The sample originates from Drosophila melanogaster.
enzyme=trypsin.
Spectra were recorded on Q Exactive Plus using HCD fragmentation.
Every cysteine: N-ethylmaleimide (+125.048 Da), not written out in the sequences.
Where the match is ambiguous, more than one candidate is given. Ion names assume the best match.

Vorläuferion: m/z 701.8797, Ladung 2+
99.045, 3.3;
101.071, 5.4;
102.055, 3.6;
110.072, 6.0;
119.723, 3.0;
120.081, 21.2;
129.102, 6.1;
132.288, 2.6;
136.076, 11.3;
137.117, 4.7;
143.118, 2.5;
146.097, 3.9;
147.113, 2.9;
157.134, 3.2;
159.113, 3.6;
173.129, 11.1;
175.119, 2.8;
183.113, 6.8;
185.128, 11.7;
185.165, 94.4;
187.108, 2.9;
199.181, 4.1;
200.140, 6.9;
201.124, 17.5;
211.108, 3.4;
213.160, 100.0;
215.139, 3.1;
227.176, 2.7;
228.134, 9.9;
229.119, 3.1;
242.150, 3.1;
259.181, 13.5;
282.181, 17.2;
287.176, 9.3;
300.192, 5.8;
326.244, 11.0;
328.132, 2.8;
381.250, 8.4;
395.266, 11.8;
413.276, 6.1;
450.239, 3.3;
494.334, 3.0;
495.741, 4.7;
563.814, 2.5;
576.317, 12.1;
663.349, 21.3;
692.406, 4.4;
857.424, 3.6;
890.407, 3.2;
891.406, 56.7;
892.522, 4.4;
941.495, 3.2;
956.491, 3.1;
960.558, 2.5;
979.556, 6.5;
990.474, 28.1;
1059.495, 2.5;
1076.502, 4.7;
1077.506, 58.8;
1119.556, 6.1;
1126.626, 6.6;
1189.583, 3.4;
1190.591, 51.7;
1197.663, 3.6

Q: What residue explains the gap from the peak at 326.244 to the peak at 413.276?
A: A difference of 87.032 is observed; it matches serine (S), residue mass 87.032.

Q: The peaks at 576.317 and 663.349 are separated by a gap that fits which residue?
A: The residue mass of serine (S) is 87.032, which matches the gap of 87.032.

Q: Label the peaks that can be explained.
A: {"y1 +R[Label:13C(6)15N(4)]": 185.128, "y4 +PFF": 576.317, "y5 +S": 663.349, "y6 +C": 891.406, "y7 +V": 990.474, "y7++": 495.741, "y8 +S": 1077.506, "y9 +L": 1190.591, "b2 +LV": 213.160, "b3 +L": 326.244, "b4 +S": 413.276, "y8-H2O": 1059.495, "b4-H2O": 395.266, "b5-H2O": 494.334, "a2": 185.165, "internal SV-CO": 159.113, "internal LS-CO": 173.129, "internal LS-H2O": 183.113, "internal SV": 187.108, "internal LS": 201.124, "internal VLS-H2O": 282.181, "internal VLS": 300.192, "internal VC": 328.132, "imm F": 120.081}

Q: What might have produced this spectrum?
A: LVLSVCSPFFR[Label:13C(6)15N(4)] [99%]

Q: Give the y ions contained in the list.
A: y1, y4, y5, y6, y7, y8 and y9.